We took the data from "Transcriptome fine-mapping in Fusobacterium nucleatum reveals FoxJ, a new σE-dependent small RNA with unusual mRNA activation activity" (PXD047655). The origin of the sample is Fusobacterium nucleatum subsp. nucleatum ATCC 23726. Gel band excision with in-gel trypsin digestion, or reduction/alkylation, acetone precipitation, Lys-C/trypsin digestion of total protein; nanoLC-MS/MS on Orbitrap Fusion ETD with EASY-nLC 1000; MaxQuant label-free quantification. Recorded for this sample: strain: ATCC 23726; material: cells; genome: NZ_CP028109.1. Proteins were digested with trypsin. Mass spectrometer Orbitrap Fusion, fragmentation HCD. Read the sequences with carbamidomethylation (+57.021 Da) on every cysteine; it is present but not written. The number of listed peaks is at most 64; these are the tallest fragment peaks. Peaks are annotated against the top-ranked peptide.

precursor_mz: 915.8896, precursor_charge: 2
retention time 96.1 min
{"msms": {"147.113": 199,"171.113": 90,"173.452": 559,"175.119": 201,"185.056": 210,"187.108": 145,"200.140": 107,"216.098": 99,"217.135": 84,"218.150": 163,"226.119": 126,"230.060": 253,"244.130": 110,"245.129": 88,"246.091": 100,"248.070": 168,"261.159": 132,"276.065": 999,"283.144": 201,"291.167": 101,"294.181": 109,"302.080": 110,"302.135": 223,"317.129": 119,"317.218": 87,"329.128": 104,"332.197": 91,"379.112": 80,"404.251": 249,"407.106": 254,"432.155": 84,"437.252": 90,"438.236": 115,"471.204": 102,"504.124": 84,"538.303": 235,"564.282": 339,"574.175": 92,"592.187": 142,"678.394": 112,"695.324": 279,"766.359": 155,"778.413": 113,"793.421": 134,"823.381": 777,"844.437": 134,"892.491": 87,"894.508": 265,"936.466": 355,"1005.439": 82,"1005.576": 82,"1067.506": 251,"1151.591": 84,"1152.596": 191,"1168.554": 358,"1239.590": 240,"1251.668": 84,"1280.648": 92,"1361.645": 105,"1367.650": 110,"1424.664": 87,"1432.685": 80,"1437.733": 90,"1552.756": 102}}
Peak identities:
- 147.113: y1
- 218.150: y2
- 317.218: y3
- 404.251: y4
- 564.282: y5
- 695.324: y6
- 766.359: y7
- 823.381: y8
- 936.466: y9
- 1067.506: y10
- 1168.554: y11
- 1239.590: y12
- 1367.650: y14
- 1424.664: y15
- 276.065: b2
- 407.106: b3
- 592.187: b6
- 200.140: y2-H2O
- 574.175: b6-H2O
- 248.070: a2
- 379.112: a3
- 171.113: int(IG)
- 187.108: int(SV)
- 226.119: int(AAT-H2O)
- 244.130: int(AAT)
- 246.091: int(MGG)
- 317.129: int(MGGA)
Peptide candidates:
* CDMGGAATMIGAMCSVAK | 99%
Chemical formula: C71H123N21O25S5; Monoisotopic mass: 1829.7603 Da; Matched intensity: 55%; Source protein: Probable cytosol aminopeptidase (pepA, Q8RHT8); Position in protein: 266-283; Protein's organism: Fusobacterium nucleatum; Residues whose order the peaks leave open: C1-D2, G5-A6